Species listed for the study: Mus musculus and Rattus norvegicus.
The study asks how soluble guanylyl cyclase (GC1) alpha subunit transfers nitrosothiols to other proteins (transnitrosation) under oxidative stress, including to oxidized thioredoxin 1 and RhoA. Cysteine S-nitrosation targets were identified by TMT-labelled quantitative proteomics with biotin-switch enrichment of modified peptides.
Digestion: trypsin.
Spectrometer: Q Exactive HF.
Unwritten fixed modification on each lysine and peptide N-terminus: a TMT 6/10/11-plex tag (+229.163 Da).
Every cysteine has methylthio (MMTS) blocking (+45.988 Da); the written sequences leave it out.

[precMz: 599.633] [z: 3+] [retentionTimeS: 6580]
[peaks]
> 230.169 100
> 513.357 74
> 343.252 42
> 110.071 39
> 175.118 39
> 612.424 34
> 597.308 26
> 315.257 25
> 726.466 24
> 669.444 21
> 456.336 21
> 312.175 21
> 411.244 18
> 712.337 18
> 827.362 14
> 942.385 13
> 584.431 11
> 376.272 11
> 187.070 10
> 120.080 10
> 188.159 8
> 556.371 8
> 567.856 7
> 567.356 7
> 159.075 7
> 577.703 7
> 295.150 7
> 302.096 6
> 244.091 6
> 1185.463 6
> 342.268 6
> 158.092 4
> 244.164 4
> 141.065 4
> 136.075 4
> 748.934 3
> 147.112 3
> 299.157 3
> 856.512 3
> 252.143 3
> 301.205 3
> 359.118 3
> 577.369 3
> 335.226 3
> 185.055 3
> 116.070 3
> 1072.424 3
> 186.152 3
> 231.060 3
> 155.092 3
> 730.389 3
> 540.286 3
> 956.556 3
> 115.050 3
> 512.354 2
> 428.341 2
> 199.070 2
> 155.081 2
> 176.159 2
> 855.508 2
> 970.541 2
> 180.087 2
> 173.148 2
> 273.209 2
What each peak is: 175.12 y1, 312.18 y2, 411.24 y3, 540.29 y4, 597.31 y5, 299.16 y5 2+, 712.34 y6, 827.36 y7, 942.39 y8, 1185.46 y11, 343.25 b1, 456.34 b2, 513.36 b3, 612.42 b4, 669.44 b5, 726.47 b6, 855.51 b7, 970.54 b8, 158.09 y1-NH3, 295.15 y2-NH3, 315.26 a1, 428.34 a2, 584.43 a4, 115.05 GG internal, 159.08 GE-CO internal, 187.07 GE internal, 231.06 DD internal, 244.09 GGE internal, 302.10 GED internal, 359.12 GGED internal, 110.07 immonium H, 230.17 intact tag
Hits: {"ILGVGGEDDDGEVHR": 0.99}
Modifications: only the fixed ones
Formula: C72[13C]4H122N21[15N]O28
Calculated monoisotopic mass: 1795.8903 Da
Intensity explained: 82%
Backbone bonds with an ion: 14 of 14
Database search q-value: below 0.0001